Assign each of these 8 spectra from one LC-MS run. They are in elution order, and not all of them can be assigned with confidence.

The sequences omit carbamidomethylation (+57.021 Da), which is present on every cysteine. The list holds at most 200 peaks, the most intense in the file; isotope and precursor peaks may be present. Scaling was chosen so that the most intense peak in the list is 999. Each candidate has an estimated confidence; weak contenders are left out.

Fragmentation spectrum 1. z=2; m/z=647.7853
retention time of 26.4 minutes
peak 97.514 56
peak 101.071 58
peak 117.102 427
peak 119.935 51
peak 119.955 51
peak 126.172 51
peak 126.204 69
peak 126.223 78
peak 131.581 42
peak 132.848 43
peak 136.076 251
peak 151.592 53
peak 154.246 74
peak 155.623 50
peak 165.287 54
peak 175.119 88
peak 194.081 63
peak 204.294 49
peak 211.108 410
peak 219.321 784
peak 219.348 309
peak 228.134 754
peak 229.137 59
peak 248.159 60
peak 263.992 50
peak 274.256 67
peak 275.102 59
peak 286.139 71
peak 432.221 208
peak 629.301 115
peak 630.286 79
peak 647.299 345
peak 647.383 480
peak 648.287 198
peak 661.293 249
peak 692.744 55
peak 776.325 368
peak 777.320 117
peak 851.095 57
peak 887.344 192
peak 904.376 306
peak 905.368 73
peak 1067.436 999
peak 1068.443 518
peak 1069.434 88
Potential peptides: {"VQYQDNN[+0.9840]QER": "85%", "VQYQDN[+0.9840]NQER": "15%"}
Same sequence; the site is what is uncertain.
Neutral mass: 1293.556 Da
Peak assignments, assuming the first:
immonium Q: 101.07
immonium Y: 136.08
y1+: 175.12
b2-NH3+: 211.11
b2+: 228.13
b2+ isotope: 229.14
y3+: 432.22
y5+: 661.29
y6+: 776.33
y7-NH3+: 887.34
y7+: 904.38
y8+: 1067.44
y8+ isotope: 1068.44

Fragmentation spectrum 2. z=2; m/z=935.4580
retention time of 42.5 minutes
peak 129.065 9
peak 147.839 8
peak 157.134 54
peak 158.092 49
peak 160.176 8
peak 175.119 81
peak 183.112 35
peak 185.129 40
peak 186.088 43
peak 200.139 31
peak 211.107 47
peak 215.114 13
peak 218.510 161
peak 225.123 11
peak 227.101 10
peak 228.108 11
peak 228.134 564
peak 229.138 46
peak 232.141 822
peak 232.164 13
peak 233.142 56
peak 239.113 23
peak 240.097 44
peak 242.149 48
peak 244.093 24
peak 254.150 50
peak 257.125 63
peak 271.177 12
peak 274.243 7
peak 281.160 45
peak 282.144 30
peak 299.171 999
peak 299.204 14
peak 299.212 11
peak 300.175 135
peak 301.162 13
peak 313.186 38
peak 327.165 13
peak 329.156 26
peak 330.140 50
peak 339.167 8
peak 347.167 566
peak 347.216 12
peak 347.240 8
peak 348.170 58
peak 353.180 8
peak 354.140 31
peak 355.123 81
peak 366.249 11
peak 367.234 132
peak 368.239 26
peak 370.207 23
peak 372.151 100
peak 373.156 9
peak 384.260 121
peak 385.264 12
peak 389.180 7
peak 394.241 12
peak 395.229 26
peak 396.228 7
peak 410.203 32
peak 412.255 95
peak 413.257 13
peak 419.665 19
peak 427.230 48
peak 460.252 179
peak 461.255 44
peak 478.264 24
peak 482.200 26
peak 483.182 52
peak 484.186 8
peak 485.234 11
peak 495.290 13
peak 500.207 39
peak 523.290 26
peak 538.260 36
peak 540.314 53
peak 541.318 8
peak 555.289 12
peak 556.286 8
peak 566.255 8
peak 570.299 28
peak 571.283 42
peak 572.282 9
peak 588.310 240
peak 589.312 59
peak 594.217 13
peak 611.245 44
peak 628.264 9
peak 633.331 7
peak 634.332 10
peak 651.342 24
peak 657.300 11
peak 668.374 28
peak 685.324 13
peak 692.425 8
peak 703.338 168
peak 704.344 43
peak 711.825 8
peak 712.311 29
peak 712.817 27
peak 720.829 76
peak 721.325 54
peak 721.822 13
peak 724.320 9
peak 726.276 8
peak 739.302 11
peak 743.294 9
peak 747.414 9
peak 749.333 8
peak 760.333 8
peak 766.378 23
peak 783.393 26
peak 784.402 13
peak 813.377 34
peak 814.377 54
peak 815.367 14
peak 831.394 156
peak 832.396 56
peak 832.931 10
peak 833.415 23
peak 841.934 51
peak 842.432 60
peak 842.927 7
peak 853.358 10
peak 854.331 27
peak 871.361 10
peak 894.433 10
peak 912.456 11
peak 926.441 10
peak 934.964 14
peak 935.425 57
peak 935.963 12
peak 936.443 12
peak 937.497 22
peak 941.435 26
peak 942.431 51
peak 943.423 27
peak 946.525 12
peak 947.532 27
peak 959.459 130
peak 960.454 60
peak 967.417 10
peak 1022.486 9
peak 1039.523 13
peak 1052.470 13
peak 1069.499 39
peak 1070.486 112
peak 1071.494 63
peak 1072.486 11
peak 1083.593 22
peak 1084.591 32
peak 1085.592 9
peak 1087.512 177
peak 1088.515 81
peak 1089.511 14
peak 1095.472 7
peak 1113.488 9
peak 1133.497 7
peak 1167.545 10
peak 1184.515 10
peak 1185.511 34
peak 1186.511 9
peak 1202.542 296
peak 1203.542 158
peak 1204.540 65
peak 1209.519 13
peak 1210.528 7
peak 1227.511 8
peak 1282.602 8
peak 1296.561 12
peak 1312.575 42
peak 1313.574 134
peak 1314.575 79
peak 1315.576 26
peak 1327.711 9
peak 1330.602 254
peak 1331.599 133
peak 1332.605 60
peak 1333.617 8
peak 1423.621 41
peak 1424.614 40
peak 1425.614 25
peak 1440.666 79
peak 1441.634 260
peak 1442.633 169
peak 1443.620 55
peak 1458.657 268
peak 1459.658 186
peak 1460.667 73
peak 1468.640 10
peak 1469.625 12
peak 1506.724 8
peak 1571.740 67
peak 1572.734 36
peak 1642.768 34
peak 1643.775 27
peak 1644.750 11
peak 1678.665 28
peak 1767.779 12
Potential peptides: {"LNAIQQDQQQDQLN[+0.9840]GR": "99%"}
Neutral mass: 1868.901 Da
Peak assignments:
AI-CO internal: 157.13
y1-NH3+: 158.09
y1+: 175.12
AI internal: 185.13
NA internal: 186.09
a2+: 200.14
b2-NH3+: 211.11
y2-NH3+: 215.11
b2+: 228.13
b2+ isotope: 229.14
y2+: 232.14
y2+ isotope: 233.14
IQ internal: 242.15
QD internal: 244.09
QQ internal: 257.13
a3+: 271.18
b3-H2O+: 281.16
b3-NH3+: 282.14
b3+: 299.17
b3+ isotope: 300.18
AIQ internal: 313.19
y3-H2O+: 329.16
y3-NH3+: 330.14
y3+: 347.17
y3+ isotope: 348.17
IQQ internal: 370.21
QQD internal: 372.15
QQD internal isotope: 373.16
a4+: 384.26
a4+ isotope: 385.26
b4-H2O+: 394.24
b4-NH3+: 395.23
b4+: 412.26
b4+ isotope: 413.26
NAIQ internal: 427.23
y4+: 460.25
y4+ isotope: 461.26
IQQD internal: 485.23
QQDQ internal: 500.21
b5-NH3+: 523.29
b5+: 540.31
b5+ isotope: 541.32
y5-NH3+: 571.28
y5-NH3+ isotope: 572.28
y5+: 588.31
y5+ isotope: 589.31
b6-NH3+: 651.34
b6+: 668.37
y6-H2O+: 685.32
y6+: 703.34
y6+ isotope: 704.34
y12-H2O++: 720.83
y12-H2O++ isotope: 721.33
y12-H2O++ 2nd isotope: 721.82
b7-NH3+: 766.38
b7+: 783.39
b7+ isotope: 784.40
y7-NH3+: 814.38
y7+: 831.39
y7+ isotope: 832.40
b8-NH3+: 894.43
y8-H2O+: 941.44
y8-NH3+: 942.43
y8+: 959.46
b9-NH3+: 1022.49
b9+: 1039.52
y9-H2O+: 1069.50
y9-NH3+: 1070.49
y9-NH3+ isotope: 1071.49
y9+: 1087.51
y9+ isotope: 1088.52
y9+ 2nd isotope: 1089.51
y10-NH3+: 1185.51
y10-NH3+ isotope: 1186.51
y10+: 1202.54
y10+ isotope: 1203.54
y10+ 2nd isotope: 1204.54
b11+: 1282.60
y11-NH3+: 1313.57
y11-NH3+ isotope: 1314.58
y11-NH3+ 2nd isotope: 1315.58
y11+: 1330.60
y11+ isotope: 1331.60
y11+ 2nd isotope: 1332.61
y11+ 3rd isotope: 1333.62
y12-NH3+: 1441.63
y12-NH3+ isotope: 1442.63
y12+: 1458.66
y12+ isotope: 1459.66
y12+ 2nd isotope: 1460.67
b13-NH3+: 1506.72
y13+: 1571.74
y13+ isotope: 1572.73
y14+: 1642.77
y14+ isotope: 1643.78

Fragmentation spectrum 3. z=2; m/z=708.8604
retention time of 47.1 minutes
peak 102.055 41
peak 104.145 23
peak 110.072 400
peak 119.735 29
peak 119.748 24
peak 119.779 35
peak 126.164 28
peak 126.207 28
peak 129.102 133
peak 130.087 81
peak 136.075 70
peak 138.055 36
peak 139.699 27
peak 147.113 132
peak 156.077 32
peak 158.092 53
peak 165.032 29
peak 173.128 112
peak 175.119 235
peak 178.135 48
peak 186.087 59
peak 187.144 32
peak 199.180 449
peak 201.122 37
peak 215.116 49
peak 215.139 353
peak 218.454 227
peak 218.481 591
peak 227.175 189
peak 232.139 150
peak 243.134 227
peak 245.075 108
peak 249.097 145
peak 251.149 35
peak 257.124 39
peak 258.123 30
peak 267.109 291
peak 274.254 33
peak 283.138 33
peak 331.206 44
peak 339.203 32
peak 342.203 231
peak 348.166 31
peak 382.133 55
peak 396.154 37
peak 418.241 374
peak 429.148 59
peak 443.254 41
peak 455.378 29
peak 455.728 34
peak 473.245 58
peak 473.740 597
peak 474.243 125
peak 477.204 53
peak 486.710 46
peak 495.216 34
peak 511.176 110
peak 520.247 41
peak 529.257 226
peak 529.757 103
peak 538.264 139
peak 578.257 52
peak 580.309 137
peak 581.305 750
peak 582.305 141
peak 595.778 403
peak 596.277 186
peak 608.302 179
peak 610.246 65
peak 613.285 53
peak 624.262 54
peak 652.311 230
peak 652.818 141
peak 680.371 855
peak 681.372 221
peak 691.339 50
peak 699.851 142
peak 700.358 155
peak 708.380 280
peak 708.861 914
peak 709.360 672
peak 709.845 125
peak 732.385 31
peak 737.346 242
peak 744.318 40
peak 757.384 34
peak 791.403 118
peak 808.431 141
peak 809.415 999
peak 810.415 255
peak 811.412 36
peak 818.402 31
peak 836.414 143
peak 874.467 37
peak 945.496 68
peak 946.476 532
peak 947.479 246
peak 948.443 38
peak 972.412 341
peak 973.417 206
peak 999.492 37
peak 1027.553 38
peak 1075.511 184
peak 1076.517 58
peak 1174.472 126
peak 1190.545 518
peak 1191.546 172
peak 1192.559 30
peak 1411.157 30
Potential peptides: {"LLDEHQ[+0.9840]VYSVGR": "99%"}
Neutral mass: 1415.706 Da
Peak assignments:
immonium E: 102.06
immonium H: 110.07
immonium Y: 136.08
y1-NH3+: 158.09
y1+: 175.12
a2+: 199.18
y2-NH3+: 215.12
b2+: 227.18
y2+: 232.14
DE internal: 245.08
EH-H2O internal: 249.10
EH internal: 267.11
y3+: 331.21
b3+: 342.20
DEH internal: 382.13
EHQ[+0.9840] internal: 396.15
y4+: 418.24
y8++: 473.74
y8++ isotope: 474.24
LDEH internal: 495.22
DEHQ[+0.9840] internal: 511.18
y9-H2O++: 529.26
y9-H2O++ isotope: 529.76
y9++: 538.26
a5+: 580.31
y5+: 581.31
y5+ isotope: 582.31
y10++: 595.78
y10++ isotope: 596.28
b5+: 608.30
b11-NH3++: 613.29
y11++: 652.31
y11++ isotope: 652.82
y6+: 680.37
y6+ isotope: 681.37
prec-H2O++: 699.85
prec-H2O++ isotope: 700.36
prec++: 708.86
prec++ isotope: 709.36
b6+: 737.35
y7-H2O+: 791.40
y7+: 809.42
y7+ isotope: 810.42
y7+ 2nd isotope: 811.41
b7-H2O+: 818.40
b7+: 836.41
y8+: 946.48
y8+ isotope: 947.48
b8+: 999.49
y9+: 1075.51
y9+ isotope: 1076.52
y10+: 1190.55
y10+ isotope: 1191.55
y10+ 2nd isotope: 1192.56

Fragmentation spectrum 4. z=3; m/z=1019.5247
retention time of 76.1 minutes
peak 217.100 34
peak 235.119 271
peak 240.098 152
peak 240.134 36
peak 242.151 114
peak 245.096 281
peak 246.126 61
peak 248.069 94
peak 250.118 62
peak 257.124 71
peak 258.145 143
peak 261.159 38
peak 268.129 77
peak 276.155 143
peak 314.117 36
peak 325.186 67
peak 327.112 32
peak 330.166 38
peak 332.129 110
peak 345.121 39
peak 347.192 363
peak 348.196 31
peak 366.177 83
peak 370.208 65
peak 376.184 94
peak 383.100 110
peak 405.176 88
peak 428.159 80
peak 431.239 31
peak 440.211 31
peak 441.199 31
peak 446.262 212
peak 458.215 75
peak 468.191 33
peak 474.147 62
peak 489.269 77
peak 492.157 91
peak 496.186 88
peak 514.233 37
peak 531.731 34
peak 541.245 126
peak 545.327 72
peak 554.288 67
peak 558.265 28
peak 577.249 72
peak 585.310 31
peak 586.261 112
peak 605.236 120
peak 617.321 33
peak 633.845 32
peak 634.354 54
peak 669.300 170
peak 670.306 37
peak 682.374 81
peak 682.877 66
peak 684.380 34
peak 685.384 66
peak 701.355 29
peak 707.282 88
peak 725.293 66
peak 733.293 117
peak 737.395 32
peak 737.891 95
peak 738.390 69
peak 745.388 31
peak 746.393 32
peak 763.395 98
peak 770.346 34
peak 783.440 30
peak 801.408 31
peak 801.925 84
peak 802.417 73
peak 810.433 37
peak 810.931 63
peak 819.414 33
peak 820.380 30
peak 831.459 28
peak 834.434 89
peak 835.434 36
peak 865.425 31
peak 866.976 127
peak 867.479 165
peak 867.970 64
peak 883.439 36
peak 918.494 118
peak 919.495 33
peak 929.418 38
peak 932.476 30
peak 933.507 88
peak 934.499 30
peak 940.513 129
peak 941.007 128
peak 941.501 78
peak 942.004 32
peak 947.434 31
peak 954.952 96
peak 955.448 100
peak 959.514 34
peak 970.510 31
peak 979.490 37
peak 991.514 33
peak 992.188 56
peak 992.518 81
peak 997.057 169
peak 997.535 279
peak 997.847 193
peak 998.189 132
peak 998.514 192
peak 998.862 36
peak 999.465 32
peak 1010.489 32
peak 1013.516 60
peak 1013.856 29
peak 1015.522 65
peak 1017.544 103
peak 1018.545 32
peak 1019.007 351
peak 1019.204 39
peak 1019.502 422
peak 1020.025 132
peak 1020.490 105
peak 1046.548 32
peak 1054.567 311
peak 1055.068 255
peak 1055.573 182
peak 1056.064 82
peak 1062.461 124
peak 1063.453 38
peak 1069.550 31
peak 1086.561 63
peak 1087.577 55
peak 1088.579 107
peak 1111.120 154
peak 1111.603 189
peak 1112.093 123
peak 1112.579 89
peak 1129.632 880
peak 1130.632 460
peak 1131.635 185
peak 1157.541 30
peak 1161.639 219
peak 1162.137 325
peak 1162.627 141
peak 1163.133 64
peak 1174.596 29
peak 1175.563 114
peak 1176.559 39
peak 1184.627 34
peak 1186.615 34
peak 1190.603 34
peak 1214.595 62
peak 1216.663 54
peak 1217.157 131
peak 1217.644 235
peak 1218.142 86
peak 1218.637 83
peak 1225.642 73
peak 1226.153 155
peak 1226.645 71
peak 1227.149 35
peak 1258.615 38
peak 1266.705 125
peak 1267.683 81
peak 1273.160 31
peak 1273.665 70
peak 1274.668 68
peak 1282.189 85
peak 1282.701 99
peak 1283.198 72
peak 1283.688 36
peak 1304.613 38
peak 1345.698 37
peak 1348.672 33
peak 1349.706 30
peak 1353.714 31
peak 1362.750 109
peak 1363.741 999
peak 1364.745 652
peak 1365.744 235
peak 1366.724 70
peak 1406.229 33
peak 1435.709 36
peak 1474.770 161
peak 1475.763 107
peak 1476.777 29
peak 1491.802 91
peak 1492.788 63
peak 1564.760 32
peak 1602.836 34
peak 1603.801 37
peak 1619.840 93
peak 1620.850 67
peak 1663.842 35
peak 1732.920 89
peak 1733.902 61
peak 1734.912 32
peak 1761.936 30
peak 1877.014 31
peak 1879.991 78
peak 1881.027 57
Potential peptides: {"M[+15.9949]PSCLQTIDLFLQQPHPVVASMVVAEK via the M+2 peak": "99%"}
Neutral mass: 3055.552 Da (M+2 peak)
Peak assignments:
a2+: 217.10
PH internal: 235.12
LQ internal: 242.15
b2+: 245.10
SC internal: 248.07
QQ internal: 257.12
y2-H2O+: 258.15
LF internal: 261.16
b3-CH4SO+: 268.13
y2+: 276.16
b3-H2O+: 314.12
PSC-H2O internal: 327.11
y3-NH3+: 330.17
b3+: 332.13
PSC internal: 345.12
y3+: 347.19
y3+ isotope: 348.20
LQQ internal: 370.21
DLF internal: 376.18
b4-CH4SO+: 428.16
PHPV internal: 431.24
y4+: 446.26
b4-H2O+: 474.15
IDLF internal: 489.27
b4+: 492.16
b5-CH4SO+: 541.25
y5+: 545.33
a5+: 577.25
PVVASM internal: 585.31
b5+: 605.24
y12++: 633.85
b6-CH4SO+: 669.30
b6-CH4SO+ isotope: 670.31
y13++: 682.37
y13++ isotope: 682.88
b6+: 733.29
y14-H2O++: 737.40
y14-NH3++: 737.89
y14-NH3++ isotope: 738.39
y7-H2O+: 745.39
y14++: 746.39
y7+: 763.40
b7-CH4SO+: 770.35
y15-NH3++: 801.93
y15++: 810.43
y15++ isotope: 810.93
y8+: 834.43
y8+ isotope: 835.43
y16++: 866.98
y16++ isotope: 867.48
b8-CH4SO+: 883.44
b8-H2O+: 929.42
y9+: 933.51
y17++: 940.51
y17++ isotope: 941.01
y17++ 2nd isotope: 941.50
y17++ 3rd isotope: 942.00
b8+: 947.43
b16-NH3++: 954.95
b16-NH3++ isotope: 955.45
y18++: 997.06
y19++: 1054.57
y19++ isotope: 1055.07
y19++ 2nd isotope: 1055.57
b9+: 1062.46
y20++: 1111.12
y11-H2O+: 1111.60
y11+: 1129.63
y11+ isotope: 1130.63
y11+ 2nd isotope: 1131.64
b10-H2O+: 1157.54
y21++: 1161.64
y21++ isotope: 1162.14
b10+: 1175.56
b10+ isotope: 1176.56
y22-H2O++: 1216.66
y22-NH3++: 1217.16
y22++: 1225.64
y22++ isotope: 1226.15
y22++ 2nd isotope: 1226.65
y22++ 3rd isotope: 1227.15
b11-CH4SO+: 1258.62
y12+: 1266.71
y23-NH3++: 1273.67
y23++: 1282.19
y23++ isotope: 1282.70
y23++ 2nd isotope: 1283.20
b11-H2O+: 1304.61
b24-H2O++: 1345.70
y24-NH3++: 1353.71
y13+: 1363.74
y13+ isotope: 1364.75
y13+ 2nd isotope: 1365.74
b12+: 1435.71
y14-NH3+: 1474.77
y14-NH3+ isotope: 1475.76
y14-NH3+ 2nd isotope: 1476.78
y14+: 1491.80
y15-NH3+: 1602.84
y15+: 1619.84
y15+ isotope: 1620.85
y16+: 1732.92
y17+: 1879.99

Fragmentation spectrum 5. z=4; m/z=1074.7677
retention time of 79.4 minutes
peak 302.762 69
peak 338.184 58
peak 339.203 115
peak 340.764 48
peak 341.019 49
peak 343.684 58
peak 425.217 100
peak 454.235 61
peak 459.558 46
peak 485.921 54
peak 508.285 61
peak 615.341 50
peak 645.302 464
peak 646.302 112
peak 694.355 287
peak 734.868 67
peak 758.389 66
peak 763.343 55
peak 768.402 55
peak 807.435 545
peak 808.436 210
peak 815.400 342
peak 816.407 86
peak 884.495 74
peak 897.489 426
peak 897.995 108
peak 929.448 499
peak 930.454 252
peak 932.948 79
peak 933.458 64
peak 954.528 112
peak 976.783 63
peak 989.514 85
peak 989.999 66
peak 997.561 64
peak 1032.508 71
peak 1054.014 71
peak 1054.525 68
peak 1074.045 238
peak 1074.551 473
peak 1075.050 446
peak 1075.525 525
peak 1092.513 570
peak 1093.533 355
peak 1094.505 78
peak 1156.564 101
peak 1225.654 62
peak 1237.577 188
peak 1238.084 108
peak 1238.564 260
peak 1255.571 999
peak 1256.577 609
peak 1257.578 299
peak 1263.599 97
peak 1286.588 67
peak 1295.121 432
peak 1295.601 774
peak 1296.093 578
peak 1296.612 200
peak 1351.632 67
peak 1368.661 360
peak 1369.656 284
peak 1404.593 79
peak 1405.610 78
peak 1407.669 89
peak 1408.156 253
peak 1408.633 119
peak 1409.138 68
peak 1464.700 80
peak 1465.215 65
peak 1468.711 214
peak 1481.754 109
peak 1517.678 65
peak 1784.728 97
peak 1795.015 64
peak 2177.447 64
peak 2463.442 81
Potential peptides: {"LSHGLGEIPQFSWFHQIEM[+15.9949]GYDPQLIYYNGIGYSYR via the M+1 peak": "85%", "other": "15%"}
Neutral mass: 4295.042 Da (M+1 peak)
Peak assignments:
b3+: 338.18
IPQ internal: 339.20
y3+: 425.22
b5+: 508.29
y5+: 645.30
PQFSW internal: 646.30
b7+: 694.36
y6+: 758.39
b8+: 807.44
b8+ isotope: 808.44
y7+: 815.40
y7+ isotope: 816.41
y8+: 929.45
y8+ isotope: 930.45
b16++: 932.95
b17++: 989.51
b18++: 1054.01
y9+: 1092.51
b21++: 1237.58
b21++ isotope: 1238.08
y10-NH3+: 1238.56
y10+: 1255.57
y10+ isotope: 1256.58
y10+ 2nd isotope: 1257.58
b22-NH3++: 1286.59
b22++: 1295.12
y11-NH3+: 1351.63
y11+: 1368.66
y11+ isotope: 1369.66
b24++: 1407.67
y12-NH3+: 1464.70
y12+: 1481.75

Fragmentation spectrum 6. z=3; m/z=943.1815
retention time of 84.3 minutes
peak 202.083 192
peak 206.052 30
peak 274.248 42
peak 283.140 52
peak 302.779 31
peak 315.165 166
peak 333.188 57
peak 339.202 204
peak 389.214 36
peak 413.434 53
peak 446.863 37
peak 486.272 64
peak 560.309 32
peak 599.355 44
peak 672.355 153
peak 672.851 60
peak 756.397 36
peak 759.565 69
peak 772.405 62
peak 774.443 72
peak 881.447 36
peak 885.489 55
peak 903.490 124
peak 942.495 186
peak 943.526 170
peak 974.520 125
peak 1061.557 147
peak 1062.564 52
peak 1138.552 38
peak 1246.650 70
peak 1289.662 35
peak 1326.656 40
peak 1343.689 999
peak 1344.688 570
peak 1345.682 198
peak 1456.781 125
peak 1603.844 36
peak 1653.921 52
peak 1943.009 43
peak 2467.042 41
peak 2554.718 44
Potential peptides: {"SNLVGMGIIPLQFLPGQSAETLNLTGR via the M+1 peak": "98%"}
Neutral mass: 2826.523 Da (M+1 peak)
Peak assignments:
b2+: 202.08
PGQ internal: 283.14
b3+: 315.17
y3+: 333.19
PLQ internal: 339.20
PLQF internal: 486.27
y5+: 560.31
PLQFL internal: 599.36
y13++: 672.36
y13++ isotope: 672.85
b8+: 772.41
y7+: 774.44
b9+: 885.49
y8+: 903.49
y9+: 974.52
y10+: 1061.56
y10+ isotope: 1062.56
y12+: 1246.65
y13-NH3+: 1326.66
y13+: 1343.69
y13+ isotope: 1344.69
y13+ 2nd isotope: 1345.68
y14+: 1456.78
y15+: 1603.84

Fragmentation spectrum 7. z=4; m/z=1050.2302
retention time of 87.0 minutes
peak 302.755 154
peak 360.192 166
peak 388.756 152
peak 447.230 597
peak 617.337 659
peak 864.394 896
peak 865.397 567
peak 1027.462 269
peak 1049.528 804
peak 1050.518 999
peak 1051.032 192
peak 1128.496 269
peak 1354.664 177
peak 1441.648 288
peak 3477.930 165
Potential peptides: {"GMPMQMFFM[+15.9949]VVPYVAPAHEQFSTFDYTYSCGIGSGAR via the M+2 peak": "15%", "GMPMQM[+15.9949]FFMVVPYVAPAHEQFSTFDYTYSCGIGSGAR via the M+2 peak": "15%", "GMPM[+15.9949]QMFFMVVPYVAPAHEQFSTFDYTYSCGIGSGAR via the M+2 peak": "15%", "GM[+15.9949]PMQMFFMVVPYVAPAHEQFSTFDYTYSCGIGSGAR via the M+2 peak": "15%", "other": "40%"}
Same sequence; the site is what is uncertain.
Neutral mass: 4196.892 Da (M+2 peak)
Peak assignments, assuming the first:
VPY internal: 360.19
y5+: 447.23
y7+: 617.34
y9+: 864.39
y9+ isotope: 865.40
y10+: 1027.46
y11+: 1128.50

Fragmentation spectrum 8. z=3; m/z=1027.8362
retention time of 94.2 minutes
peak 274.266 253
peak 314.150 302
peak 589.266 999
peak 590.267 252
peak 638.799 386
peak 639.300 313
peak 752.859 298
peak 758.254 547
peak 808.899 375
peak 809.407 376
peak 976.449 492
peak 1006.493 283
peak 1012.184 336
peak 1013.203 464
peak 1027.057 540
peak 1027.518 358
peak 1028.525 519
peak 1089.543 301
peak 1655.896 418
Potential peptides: {"SIEHHSSNVGEVLNLVEM[+15.9949]LLNDADSWR via the M+1 peak": "60%", "other": "40%"}
Neutral mass: 3080.487 Da (M+1 peak)
Peak assignments:
b11++: 589.27
b12++: 638.80
b12++ isotope: 639.30
b15++: 808.90
b15++ isotope: 809.41
y8+: 976.45
y9+: 1089.54

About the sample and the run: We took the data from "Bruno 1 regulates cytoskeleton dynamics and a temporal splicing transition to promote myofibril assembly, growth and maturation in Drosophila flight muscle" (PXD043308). Sample from Drosophila melanogaster. Recorded for this sample: material: flight muscle. Peptides were produced with trypsin as the protease. Fragmentation: HCD; instrument: Q Exactive HF.